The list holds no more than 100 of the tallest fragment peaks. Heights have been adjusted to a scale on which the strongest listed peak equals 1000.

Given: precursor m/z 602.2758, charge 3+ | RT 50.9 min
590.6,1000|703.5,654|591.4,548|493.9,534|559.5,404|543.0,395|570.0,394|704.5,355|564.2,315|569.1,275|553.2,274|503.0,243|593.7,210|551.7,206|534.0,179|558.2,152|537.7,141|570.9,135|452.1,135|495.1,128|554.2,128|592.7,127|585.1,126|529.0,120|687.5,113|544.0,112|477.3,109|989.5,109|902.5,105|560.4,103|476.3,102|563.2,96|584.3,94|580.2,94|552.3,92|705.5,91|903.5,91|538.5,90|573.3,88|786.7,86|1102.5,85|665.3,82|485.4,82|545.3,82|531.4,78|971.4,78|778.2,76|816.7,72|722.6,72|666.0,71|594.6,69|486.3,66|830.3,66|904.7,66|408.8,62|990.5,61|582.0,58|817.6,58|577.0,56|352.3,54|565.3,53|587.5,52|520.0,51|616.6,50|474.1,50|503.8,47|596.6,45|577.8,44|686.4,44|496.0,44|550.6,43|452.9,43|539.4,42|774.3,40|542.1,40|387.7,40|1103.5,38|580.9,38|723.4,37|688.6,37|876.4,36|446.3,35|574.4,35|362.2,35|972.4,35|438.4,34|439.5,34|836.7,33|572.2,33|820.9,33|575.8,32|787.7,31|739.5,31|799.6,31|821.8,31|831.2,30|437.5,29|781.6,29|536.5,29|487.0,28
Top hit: KES[+79.9663]FDSQSLINNQSK, uncertain; else KESFDS[+79.9663]QSLINNQSK, uncertain
The site of the modification is ambiguous.
Protein match: Sorbin and SH3 domain containing 2 (Sorbs2, D3Z0N2)
Protein positions: 39-53
Organism: Mus musculus
Peak labels for the first candidate: 590.6 y5+; 703.5 y6+; 559.5 b10-H3PO4++; 543.0 b9-H2O++; 570.0 parent-H3PO4+++; 704.5 y6+ 13C; 503.0 b9-H3PO4++; 452.1 b7++; 687.5 b5+; 989.5 b8+; 902.5 b7+; 476.3 y4+; 786.7 b13++; 1102.5 b9+; 816.7 y7+; 990.5 b8+ 13C; 616.6 b11-H3PO4++; 1103.5 b9+ 13C; 688.6 b5+ 13C

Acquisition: The specimen is from Mus musculus. Conditions of this sample: material: heart; extract: phosphopeptide enrichment (Fe-IMAC); method: LTQ Orbitrap Velos, CID ion trap MS/MS. Proteins were subjected to digestion with trypsin. The technique used to fragment the peptides was CID. Fragment masses are of low resolution, good to about 0.5 m/z.